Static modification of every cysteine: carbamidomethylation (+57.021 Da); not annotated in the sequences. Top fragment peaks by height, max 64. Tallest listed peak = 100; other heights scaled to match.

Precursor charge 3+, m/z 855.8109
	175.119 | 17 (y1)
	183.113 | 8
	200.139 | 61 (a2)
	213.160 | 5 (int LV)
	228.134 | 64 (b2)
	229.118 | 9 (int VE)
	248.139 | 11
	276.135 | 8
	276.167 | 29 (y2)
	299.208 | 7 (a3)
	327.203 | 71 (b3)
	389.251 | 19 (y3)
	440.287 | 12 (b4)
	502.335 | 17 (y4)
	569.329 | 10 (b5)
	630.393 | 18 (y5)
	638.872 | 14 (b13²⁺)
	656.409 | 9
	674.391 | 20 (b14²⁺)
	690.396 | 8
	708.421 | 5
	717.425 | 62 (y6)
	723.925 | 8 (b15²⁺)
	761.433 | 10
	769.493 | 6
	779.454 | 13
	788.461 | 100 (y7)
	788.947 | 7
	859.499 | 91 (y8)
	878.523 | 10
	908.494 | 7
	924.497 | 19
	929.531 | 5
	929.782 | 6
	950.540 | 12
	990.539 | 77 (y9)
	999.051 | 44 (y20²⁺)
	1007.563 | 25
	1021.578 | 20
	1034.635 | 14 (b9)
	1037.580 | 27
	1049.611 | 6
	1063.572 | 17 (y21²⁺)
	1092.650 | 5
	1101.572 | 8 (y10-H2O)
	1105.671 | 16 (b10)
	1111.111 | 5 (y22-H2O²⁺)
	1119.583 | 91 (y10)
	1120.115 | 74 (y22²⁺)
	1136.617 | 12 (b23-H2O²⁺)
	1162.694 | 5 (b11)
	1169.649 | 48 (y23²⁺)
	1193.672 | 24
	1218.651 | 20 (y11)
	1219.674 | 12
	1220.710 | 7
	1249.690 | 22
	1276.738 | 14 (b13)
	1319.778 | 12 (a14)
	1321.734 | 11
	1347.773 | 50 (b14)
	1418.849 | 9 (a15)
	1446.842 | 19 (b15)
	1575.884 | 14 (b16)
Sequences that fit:
- NLVLEPRLVAGGGAVEMAASQLLTR (prob. 99%)
Mods: none
Calculated mass: 2564.4108 Da
Mass error: +0.0 ppm
Explained intensity: 79%
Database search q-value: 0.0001
Neutral mass: 2564.411 Da
Order taken from the database: N1-L2, P6-V9
Looks chimeric with: INYQGVLYAGLMLTR/2 at m/z 856.46, with y6 690.396, y7 761.433, y8 924.497, y9 1037.580, y11 1193.672, y12 1321.734

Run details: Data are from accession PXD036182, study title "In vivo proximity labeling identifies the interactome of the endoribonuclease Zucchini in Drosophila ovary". Sample organism: Drosophila melanogaster. Sample conditions: material: ovary; genotype: transgenic Zucchini-TurboID; treatment: bait: Zucchini-TurboID; extract: streptavidin-enriched biotinylated peptides. Protease for the digest: trypsin. These are HCD spectra acquired on Orbitrap Eclipse.